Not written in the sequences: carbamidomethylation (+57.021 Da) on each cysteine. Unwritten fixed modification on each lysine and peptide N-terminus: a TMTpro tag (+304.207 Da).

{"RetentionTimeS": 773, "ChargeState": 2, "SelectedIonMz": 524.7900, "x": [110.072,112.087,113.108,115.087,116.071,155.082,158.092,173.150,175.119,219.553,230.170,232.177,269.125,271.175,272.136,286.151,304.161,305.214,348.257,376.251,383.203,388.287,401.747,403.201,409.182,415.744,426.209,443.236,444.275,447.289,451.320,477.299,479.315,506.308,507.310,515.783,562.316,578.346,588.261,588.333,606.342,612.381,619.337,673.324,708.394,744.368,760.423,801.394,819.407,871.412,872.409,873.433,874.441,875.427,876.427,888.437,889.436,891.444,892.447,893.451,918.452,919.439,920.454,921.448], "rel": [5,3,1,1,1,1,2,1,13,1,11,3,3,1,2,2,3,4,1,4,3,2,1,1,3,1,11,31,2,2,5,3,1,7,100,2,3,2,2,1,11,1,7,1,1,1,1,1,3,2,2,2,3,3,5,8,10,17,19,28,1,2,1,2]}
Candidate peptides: {"ATEPGNR": "probable, 95%"}
Modified residues: only the fixed ones
Calculated monoisotopic mass: 1047.5634 Da
Matched intensity: 25%
Bond coverage: 5 of 6
Explained peaks:
- 112.087: Imm-R-NH3
- 158.092: y1-NH3
- 175.119: y1
- 269.125: int PGN
- 272.136: y2-NH3
- 305.214: intact tag
- 348.257: a1
- 376.251: b1
- 426.209: y4-NH3
- 443.236: y4
- 477.299: b2
- 515.783: p-H2O++
- 578.346: a3
- 588.333: b3-H2O
- 606.342: b3
- 673.324: y6
- 760.423: b5

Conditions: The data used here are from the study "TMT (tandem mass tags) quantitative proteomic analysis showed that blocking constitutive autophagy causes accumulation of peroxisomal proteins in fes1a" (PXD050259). The sample is from Arabidopsis thaliana. The peptides result from digestion with trypsin. Acquired on Q Exactive HF with HCD.